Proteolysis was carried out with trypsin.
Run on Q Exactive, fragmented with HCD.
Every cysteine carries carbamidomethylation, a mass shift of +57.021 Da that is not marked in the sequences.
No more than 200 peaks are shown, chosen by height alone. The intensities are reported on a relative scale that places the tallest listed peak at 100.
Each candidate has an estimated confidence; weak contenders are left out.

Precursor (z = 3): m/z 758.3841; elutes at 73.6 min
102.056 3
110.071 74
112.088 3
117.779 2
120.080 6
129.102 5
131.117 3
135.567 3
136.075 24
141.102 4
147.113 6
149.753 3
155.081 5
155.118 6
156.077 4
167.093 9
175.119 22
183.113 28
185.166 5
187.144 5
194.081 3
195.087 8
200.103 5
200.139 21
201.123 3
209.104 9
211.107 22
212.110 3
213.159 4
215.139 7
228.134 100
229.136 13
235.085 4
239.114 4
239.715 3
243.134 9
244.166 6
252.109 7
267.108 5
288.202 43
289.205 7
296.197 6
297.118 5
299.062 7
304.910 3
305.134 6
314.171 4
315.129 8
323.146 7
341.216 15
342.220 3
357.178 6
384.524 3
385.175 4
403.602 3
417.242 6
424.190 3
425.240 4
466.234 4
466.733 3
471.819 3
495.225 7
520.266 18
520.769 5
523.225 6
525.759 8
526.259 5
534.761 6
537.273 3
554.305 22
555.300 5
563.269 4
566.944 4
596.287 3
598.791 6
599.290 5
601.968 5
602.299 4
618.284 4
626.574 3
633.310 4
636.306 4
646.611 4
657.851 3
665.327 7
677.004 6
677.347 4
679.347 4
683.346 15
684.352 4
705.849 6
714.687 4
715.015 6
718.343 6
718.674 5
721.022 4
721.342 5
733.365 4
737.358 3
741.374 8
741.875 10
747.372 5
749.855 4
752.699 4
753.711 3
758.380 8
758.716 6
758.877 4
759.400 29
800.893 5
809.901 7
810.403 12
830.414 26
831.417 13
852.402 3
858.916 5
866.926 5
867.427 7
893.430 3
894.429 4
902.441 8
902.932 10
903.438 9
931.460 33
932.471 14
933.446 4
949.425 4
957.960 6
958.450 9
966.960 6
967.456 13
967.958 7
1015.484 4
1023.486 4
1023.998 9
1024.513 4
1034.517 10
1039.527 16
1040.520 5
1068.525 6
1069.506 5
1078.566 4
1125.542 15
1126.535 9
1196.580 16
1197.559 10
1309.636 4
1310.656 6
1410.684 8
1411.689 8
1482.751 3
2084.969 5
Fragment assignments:
E immonium 102.056
H immonium 110.071
R-NH3 immonium 112.088
F immonium 120.080
int GH-CO 167.093
y1 175.119
int TL-CO 187.144
int GH 195.087
a2 200.139
int HA 209.104
b2-NH3 211.107
b2-NH3 13C 212.110
int TL 215.139
b2 228.134
b2 13C 229.136
int HT 239.114
int LE 243.134
int NH 252.109
int EH 267.108
y2 288.202
y2 13C 289.205
int EAN-H2O 297.118
int LEA 314.171
int EAN 315.129
int ANH 323.146
b3 341.216
b3 13C 342.220
int NLE 357.178
y3 417.242
int NHAT 424.190
y7++ 466.234
y7++ 13C 466.733
y8-H2O++ 525.759
y8-H2O++ 13C 526.259
y8++ 534.761
y4-NH3 537.273
y4 554.305
y9++ 563.269
y10++ 598.791
y10++ 13C 599.290
y5-H2O 665.327
y5 683.346
y5 13C 684.352
y12++ 705.849
y13++ 741.374
y13++ 13C 741.875
prec-NH3+++ 752.699
prec+++ 758.380
prec+++ 13C 758.716
y14-H2O++ 800.893
y14++ 809.901
y14++ 13C 810.403
y6 830.414
y6 13C 831.417
y15++ 866.926
y15++ 13C 867.427
y16-H2O++ 893.430
y16++ 902.441
y7 931.460
y7 13C 932.471
y17-H2O++ 957.960
y17-NH3++ 958.450
y17++ 966.960
y17++ 13C 967.456
y17++ 13C2 967.958
y8 1068.525
y9 1125.542
y9 13C 1126.535
y10 1196.580
y12 1410.684
y12 13C 1411.689
First choice: LNLEANHATLAGHTFEHELR, probability 0.99
Modifications: none
Calculated monoisotopic mass: 2272.1349 Da
Mass error: -1.9 ppm
Bond coverage: 17 of 19
Measured neutral mass: 2272.130 Da
Residues whose order the peaks leave open: L1-N2, T9-L10